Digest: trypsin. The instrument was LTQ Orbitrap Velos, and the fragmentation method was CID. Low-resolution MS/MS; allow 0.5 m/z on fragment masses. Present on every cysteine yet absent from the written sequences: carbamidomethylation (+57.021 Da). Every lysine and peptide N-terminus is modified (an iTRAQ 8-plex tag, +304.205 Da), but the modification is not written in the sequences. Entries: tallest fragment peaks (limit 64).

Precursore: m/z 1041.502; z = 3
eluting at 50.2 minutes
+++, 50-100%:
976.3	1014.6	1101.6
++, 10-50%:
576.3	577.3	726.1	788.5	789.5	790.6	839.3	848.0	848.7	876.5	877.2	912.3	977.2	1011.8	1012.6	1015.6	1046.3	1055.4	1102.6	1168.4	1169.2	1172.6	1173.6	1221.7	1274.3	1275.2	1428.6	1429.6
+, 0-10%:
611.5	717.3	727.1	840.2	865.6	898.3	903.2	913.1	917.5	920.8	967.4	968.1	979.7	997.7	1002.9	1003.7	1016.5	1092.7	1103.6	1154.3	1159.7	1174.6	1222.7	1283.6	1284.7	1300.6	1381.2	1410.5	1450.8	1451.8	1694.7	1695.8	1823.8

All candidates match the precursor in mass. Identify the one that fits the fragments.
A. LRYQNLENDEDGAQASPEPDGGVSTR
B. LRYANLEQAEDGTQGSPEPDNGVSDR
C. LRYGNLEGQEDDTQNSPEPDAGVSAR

A

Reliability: 99%
Fragment ions: 576.3 = y6 | 788.5 = y8 | 917.5 = y9 | 1014.6 = y10 | 1101.6 = y11 | 1172.6 = y12 | 1300.6 = y13 | 1428.6 = y15 | 865.6 = b4 | 979.7 = b5 | 1092.7 = b6 | 1221.7 = b7 | 611.5 = b7++ | 1450.8 = b9 | 726.1 = b9++ | 1694.7 = b11 | 848.0 = b11++ | 876.5 = b12++ | 912.3 = b13++ | 976.3 = b14++ | 1011.8 = b15++ | 1055.4 = b16++ | 1168.4 = b18++ | 1274.3 = b20++ | 1283.6 = y13-NH3 | 577.3 = y6 isotope | 789.5 = y8 isotope | 1015.6 = y10 isotope | 1102.6 = y11 isotope | 1173.6 = y12 isotope | 1222.7 = b7 isotope | 1284.7 = y13-NH3 isotope | 1429.6 = y15 isotope | 1451.8 = b9 isotope | 1695.8 = b11 isotope